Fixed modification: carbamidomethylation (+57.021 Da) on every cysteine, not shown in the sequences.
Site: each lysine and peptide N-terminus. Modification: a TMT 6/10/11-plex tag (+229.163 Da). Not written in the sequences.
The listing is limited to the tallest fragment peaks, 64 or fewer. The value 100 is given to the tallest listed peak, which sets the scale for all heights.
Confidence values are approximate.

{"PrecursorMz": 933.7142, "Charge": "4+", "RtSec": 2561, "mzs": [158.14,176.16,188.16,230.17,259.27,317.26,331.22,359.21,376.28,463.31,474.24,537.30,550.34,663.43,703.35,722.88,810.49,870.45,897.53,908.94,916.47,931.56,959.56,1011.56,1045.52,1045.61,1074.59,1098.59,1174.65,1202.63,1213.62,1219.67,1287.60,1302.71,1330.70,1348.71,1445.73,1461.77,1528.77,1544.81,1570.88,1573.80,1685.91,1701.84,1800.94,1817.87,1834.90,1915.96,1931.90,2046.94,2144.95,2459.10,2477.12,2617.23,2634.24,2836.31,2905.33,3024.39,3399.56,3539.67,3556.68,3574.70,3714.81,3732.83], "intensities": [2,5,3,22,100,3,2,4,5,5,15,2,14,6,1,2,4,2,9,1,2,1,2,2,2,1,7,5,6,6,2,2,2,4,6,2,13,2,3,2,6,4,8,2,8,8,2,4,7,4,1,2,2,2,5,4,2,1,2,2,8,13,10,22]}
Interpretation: EDQKNEQNQEDN[+0.9840]N[+0.9840]DKDSNSFISSK (prob. 0.95)
Mods: deamidation on N12 and deamidation on N13; Elemental formula: C143[13C]16H251N37[15N]4O61; Error: +1.6 ppm; Explained intensity: 40%; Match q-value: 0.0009; Protein match: Spore coat protein B (cotB, P07789); Protein positions: 232-255; Protein's organism: Bacillus subtilis; Order not fixed by the main ion series: Q3-K4, E6-Q7, Q9-E10
Marked peaks: 230.17: whole tag; 331.22: a1; 359.21: b1; 376.28: y1; 463.31: y2; 474.24: b2; 537.30: b5++; 550.34: y3; 663.43: y4; 703.35: int. N[+0.9840]N[+0.9840]DK; 722.88: b8++; 810.49: y5; 897.53: y6; 908.94: b11++; 931.56: a4; 959.56: b4; 1011.56: y7; 1098.59: y8; 1213.62: y9; 1302.71: a7; 1330.70: b7; 1570.88: y10; 1685.91: y11; 1701.84: b10; 1800.94: y12; 1915.96: y13; 1931.90: b12; 2046.94: b13; 2617.23: b16-NH3; 2634.24: b16; 2905.33: b19-NH3

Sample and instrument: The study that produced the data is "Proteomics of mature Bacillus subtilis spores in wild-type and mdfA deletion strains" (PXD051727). The sample was obtained from Bacillus subtilis PY79. The sample: strain: PY79; material: mature spores; extract: high pH reversed-phase peptide fraction; fraction: 2. Proteolytic enzyme: trypsin. MS instrument: Orbitrap Fusion.